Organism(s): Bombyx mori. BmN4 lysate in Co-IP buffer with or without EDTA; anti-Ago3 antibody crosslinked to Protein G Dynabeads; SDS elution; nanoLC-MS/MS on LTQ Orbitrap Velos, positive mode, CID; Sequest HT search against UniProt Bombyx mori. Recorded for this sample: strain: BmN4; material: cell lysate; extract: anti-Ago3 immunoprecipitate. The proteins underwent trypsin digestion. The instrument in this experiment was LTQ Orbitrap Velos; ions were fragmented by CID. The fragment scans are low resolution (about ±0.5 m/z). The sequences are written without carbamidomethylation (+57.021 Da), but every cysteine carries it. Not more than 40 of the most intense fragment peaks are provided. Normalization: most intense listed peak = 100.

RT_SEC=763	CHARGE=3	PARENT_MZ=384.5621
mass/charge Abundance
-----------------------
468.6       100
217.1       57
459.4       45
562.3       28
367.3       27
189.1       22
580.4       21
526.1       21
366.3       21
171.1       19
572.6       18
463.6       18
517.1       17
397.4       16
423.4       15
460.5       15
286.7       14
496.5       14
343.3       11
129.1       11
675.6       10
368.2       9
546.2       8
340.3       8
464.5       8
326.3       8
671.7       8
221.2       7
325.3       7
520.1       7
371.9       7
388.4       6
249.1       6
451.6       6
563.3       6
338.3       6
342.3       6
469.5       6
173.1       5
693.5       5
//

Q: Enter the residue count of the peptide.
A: Length: 10 residues.

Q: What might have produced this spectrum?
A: TDTYVLALKK
Probability: 99%

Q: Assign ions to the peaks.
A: 129.1 y1-H2O, 189.1 a2, 217.1 b2, 286.7 y5++, 338.3 b6-H2O++, 388.4 y3, 459.4 y4, 460.5 y4 isotope, 468.6 y8++, 517.1 y9-H2O++, 526.1 y9++, 562.3 b5-H2O, 563.3 b5-H2O isotope, 572.6 y5, 580.4 b5, 671.7 y6, 693.5 b6